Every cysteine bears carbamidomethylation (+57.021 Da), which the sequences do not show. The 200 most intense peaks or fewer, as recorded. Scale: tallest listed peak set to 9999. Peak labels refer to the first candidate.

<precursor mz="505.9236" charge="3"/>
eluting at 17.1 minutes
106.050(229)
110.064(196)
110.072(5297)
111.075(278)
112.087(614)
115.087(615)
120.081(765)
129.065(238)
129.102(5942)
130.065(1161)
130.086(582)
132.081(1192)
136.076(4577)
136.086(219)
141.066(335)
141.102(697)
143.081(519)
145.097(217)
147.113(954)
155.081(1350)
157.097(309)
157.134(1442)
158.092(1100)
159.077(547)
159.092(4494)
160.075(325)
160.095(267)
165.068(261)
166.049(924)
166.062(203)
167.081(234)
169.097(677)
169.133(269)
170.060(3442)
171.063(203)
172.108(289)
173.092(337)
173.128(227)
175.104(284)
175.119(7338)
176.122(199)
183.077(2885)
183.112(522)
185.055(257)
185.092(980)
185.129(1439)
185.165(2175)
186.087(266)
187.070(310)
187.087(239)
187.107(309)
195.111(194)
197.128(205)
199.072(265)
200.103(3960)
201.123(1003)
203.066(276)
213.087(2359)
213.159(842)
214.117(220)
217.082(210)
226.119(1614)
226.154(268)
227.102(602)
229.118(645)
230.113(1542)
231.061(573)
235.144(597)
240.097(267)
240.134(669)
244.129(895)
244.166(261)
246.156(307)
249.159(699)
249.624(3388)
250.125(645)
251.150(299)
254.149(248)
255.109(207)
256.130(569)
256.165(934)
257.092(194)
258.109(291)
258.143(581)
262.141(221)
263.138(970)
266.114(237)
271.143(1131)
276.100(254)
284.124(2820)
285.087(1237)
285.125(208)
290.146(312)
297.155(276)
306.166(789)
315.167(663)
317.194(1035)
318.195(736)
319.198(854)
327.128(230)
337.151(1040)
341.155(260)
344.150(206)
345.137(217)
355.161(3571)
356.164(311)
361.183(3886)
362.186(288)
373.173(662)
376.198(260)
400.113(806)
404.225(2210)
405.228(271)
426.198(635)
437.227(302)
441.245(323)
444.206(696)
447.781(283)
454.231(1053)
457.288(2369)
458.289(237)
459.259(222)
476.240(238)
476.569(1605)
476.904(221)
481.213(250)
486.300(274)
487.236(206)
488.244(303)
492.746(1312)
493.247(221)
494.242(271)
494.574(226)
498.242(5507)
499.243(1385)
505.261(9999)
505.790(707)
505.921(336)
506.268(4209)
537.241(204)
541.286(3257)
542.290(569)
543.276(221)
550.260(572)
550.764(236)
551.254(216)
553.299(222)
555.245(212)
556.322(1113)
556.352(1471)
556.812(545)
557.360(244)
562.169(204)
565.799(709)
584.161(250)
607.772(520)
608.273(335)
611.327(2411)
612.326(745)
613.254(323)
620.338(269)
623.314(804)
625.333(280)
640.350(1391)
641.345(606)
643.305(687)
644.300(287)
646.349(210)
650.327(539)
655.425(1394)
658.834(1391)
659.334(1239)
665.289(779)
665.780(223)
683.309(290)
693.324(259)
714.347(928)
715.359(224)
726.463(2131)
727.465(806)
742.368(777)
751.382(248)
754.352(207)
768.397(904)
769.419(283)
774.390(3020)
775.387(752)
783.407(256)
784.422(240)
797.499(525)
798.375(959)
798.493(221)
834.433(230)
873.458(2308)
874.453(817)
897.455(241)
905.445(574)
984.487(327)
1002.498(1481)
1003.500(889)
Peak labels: 175.119: y1 | 290.146: y2 | 361.183: y3 | 498.242: y4 | 249.624: y4²⁺ | 611.327: y5 | 306.166: y5²⁺ | 774.390: y6 | 873.458: y7 | 1002.498: y8 | 565.799: y9²⁺ | 623.314: y10²⁺ | 658.834: y11²⁺ | 200.103: b2 | 271.143: b3 | 643.305: b6 | 742.368: b7 | 158.092: y1-NH3 | 481.213: y4-NH3 | 984.487: y8-H2O | 492.746: y8-H2O²⁺ | 714.347: y12-NH3²⁺ | 183.077: b2-NH3 | 172.108: a2 | 505.921: precursor³⁺ | 159.077: int AD-CO | 187.070: int AD | 201.123: int EV-CO | 229.118: int EV | 235.144: int VY-CO | 240.134: int KE-H2O | 244.129: int DK | 251.150: int LH | 258.143: int KE | 263.138: int VY | 315.167: int ADK | 355.161: int DKE-H2O | 373.173: int DKE | 444.206: int ADKE | 110.072: H immonium | 112.087: R-NH3 immonium | 136.076: Y immonium | 111.075: H immonium iso1 | 176.122: y1 iso1 | 250.125: y4²⁺ iso1 | 356.164: int DKE-H2O iso1 | 362.186: y3 iso1 | 493.247: y8-H2O²⁺ iso1 | 499.243: y4 iso1 | 612.326: y5 iso1 | 659.334: y11²⁺ iso1 | 775.387: y6 iso1 | 1003.500: y8 iso1
Suggested sequence: AQADKEVYLHADR
Confidence: high, 99%
Mods: none
Precursor mass error: +0.8 ppm
Taxon: Myxococcus xanthus
Precursor neutral mass: 1514.749 Da
Residues whose order the peaks leave open: A1-Q2
Likely co-fragmented peptide: WDDDSEQVHSAAR [z=3] - 246.156: y2 | 317.194: y3 | 404.225: y4 | 541.286: y5 | 640.350: y6 | 897.455: y8

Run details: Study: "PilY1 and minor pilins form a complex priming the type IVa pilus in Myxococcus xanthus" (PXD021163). The biological source of the sample is Myxococcus xanthus DK 1622. Experimental condition: strain: DK1622 derivative. Proteins were digested with trypsin. MS/MS acquired on Q Exactive.